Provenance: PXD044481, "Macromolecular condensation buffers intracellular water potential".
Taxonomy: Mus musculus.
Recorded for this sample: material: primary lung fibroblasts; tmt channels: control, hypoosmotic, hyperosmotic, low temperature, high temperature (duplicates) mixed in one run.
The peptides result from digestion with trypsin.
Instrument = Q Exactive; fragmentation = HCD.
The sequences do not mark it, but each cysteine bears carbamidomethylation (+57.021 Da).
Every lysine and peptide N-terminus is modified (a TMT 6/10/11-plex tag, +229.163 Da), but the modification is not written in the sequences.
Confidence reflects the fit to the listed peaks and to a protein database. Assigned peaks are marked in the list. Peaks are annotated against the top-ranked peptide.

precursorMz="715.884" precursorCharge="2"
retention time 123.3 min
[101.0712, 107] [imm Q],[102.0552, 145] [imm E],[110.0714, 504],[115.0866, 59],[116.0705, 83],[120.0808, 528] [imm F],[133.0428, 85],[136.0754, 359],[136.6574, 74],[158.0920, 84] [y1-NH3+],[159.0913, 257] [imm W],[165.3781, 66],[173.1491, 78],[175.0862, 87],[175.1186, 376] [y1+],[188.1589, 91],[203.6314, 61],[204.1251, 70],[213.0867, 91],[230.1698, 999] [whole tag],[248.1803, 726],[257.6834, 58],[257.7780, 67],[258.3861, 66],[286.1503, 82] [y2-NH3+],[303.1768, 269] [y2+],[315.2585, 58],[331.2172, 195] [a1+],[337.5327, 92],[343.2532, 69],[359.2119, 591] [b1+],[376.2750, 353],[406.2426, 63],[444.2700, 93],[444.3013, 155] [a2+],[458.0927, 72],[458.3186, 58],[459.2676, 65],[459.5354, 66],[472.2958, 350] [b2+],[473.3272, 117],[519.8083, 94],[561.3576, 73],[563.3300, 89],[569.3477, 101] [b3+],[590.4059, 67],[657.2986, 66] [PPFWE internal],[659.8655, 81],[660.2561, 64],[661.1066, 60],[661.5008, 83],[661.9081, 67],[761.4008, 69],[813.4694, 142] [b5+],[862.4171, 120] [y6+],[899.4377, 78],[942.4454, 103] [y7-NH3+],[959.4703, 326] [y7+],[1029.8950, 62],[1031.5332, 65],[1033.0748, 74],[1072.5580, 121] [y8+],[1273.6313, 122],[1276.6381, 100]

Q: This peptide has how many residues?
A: The peptide is 9 residues long.

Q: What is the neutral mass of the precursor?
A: Subtract 1.00728 from the m/z and multiply the result by 2: 1429.753 Da.

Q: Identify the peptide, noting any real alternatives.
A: ELPPFWEQR
Confidence: 0.99

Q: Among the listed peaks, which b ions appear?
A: b1, b2, b3 and b5.